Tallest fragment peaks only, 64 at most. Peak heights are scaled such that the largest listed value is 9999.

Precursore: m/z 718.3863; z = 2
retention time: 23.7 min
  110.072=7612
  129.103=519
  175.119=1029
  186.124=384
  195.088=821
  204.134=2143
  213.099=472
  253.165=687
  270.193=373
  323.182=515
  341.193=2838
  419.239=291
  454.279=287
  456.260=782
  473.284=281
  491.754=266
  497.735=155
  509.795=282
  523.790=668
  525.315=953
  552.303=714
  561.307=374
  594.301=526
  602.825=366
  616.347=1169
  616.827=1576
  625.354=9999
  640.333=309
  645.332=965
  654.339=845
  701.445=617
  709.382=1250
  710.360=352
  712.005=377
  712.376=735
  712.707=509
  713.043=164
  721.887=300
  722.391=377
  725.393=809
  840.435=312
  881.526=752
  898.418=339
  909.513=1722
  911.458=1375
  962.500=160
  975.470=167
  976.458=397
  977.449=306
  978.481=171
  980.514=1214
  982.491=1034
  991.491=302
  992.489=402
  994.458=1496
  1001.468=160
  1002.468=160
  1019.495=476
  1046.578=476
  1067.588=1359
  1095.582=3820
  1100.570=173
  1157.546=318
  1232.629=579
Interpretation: ADLRPGVSDALHGK [99%]
Theoretical neutral mass: 1434.7579 Da
Error: +0.1 ppm
Share of listed intensity explained: 70%
Bonds covered: 8 of 13
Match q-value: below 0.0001
Measured neutral mass: 1434.758 Da
Order taken from the database: A1-D2, L3-R4, P5-S8
Ions assigned: 204.134 [y2], 341.193 [y3], 454.279 [y4], 525.315 [y5], 640.333 [y6], 980.514 [y10], 625.354 [y12^2], 456.260 [b4], 911.458 [b9], 982.491 [b10], 491.754 [b10^2], 1095.582 [b11], 1232.629 [b12], 616.827 [b12^2], 645.332 [b13^2], 129.103 [y1-H2O], 186.124 [y2-H2O], 323.182 [y3-H2O], 710.360 [y7-NH3], 962.500 [y10-H2O], 616.347 [y12-H2O^2], 1067.588 [a11], 709.382 [precursor-H2O^2], 195.088 [int HG], 270.193 [int LR], 110.072 [immonium H]

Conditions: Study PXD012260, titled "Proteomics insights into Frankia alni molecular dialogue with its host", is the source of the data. The sample material stems from Frankia alni ACN14a. Recorded for this sample: strain: ACN14a. Proteolysis: trypsin. Instrument of acquisition: Q Exactive.